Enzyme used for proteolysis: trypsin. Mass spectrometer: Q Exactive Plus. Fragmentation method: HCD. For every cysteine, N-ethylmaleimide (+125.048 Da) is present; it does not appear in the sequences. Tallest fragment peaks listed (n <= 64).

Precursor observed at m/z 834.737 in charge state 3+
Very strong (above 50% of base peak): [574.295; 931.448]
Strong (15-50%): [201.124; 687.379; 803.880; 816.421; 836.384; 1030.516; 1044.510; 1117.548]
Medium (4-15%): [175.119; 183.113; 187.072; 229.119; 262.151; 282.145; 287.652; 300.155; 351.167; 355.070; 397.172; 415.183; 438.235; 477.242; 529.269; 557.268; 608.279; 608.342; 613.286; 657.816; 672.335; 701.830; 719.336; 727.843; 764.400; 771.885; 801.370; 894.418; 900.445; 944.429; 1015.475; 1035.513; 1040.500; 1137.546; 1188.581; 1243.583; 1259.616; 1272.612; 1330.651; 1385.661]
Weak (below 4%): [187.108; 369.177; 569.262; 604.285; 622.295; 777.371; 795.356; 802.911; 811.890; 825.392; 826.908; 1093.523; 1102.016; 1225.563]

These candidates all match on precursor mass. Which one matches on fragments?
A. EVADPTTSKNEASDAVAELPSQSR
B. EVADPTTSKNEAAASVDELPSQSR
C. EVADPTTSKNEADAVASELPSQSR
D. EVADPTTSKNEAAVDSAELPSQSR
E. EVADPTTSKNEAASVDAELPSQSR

Choice B (EVADPTTSKNEAAASVDELPSQSR). Tally of matched b and y ions: 19 for A, 24 for B, 19 for C, 21 for D and 21 for E.

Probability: 99%
Peak identities: y1 +R at 175.119; y2 +S at 262.151; y4 +SQ at 477.242; y5 +P at 574.295; y5(2+) at 287.652; y6 +L at 687.379; y7 +E at 816.421; y8 +D at 931.448; y9 +V at 1030.516; y10 +S at 1117.548; y11 +A at 1188.581; y12 +A at 1259.616; y13 +A at 1330.651; y20(2+) at 1044.510; y22(2+) +AD at 1137.546; b2 +EV at 229.119; b3 +A at 300.155; b4 +D at 415.183; b6 +PT at 613.286; b8 +TS at 801.370; b12 at 1243.583; b12(2+) at 622.295; b13(2+) +A at 657.816; b14 +A at 1385.661; y5-NH3 at 557.268; y20-H2O(2+) at 1035.513; y21-NH3(2+) at 1093.523; b3-H2O at 282.145; b4-H2O at 397.172; b12-H2O at 1225.563; b15-H2O(2+) at 727.843; b16-H2O(2+) at 777.371; a2 at 201.124; AD internal at 187.072; SV internal at 187.108